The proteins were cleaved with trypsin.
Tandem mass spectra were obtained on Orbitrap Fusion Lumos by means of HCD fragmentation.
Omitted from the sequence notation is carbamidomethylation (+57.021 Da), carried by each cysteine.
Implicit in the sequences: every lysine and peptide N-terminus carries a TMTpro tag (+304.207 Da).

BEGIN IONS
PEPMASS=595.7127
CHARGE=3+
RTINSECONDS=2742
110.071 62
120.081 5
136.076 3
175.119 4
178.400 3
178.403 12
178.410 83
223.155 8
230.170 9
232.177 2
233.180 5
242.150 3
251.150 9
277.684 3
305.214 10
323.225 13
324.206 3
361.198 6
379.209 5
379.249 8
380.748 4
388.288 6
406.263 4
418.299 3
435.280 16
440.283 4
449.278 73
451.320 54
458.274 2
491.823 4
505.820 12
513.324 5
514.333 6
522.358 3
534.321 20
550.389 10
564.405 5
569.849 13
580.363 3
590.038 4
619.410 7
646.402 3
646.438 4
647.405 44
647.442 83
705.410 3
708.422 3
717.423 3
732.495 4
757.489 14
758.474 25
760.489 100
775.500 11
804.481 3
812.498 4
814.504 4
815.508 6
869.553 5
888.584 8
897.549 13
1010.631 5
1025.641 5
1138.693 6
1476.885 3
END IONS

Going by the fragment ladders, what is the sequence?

Precursor at m/z 595.7127 and 3+, hence neutral mass 1784.116 Da.

y ions read from the C-terminal end; the starting point is water plus a proton (19.018):
y1 451.320: +432.302 = K(+304.21)
y2 550.389: +99.069 = V
y3 647.442: +97.053 = P
y4 775.500: +128.058 = Q
y5 888.584: +113.084 = L/I
y6 1025.641: +137.057 = H
Beyond the last y ion, up to the whole peptide (MH+): 759.48 = a stretch that the mass alone does not identify

b ladder, starting at 1.007 for a proton, read from the N-terminus:
b1 406.263: +405.256 = T with the terminal +304.21
b2 534.321: +128.058 = Q
b3 647.405: +113.084 = L/I
b4 760.489: +113.084 = L/I
b5 897.549: +137.060 = H
b6 1010.631: +113.082 = L/I
b7 1138.693: +128.062 = Q
Last b ion to whole peptide (MH+, less water): 628.42 = a stretch that the mass alone does not identify

TQILHIQPVK is the matched peptide, and its calculated mass is 1784.117 Da. The ladders do not distinguish L from I.

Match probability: 99%
Ion assignments:
451.320,y1 +K
550.389,y2 +V
647.442,y3 +P
775.500,y4 +Q
888.584,y5 +I
1025.641,y6 +H
513.324,y6^2+
406.263,b1 +T
534.321,b2 +Q
647.405,b3 +I
760.489,b4 +L
897.549,b5 +H
449.278,b5^2+
1010.631,b6 +I
505.820,b6^2+
1138.693,b7 +Q
569.849,b7^2+
757.489,y4-18
758.474,y4-17
619.410,a3
732.495,a4
869.553,a5
590.038,precursor-17^3+
223.155,internal-LH-28
242.150,internal-QI
251.150,internal-LH
379.209,internal-HIQ
110.071,imm. H
305.214,tag ion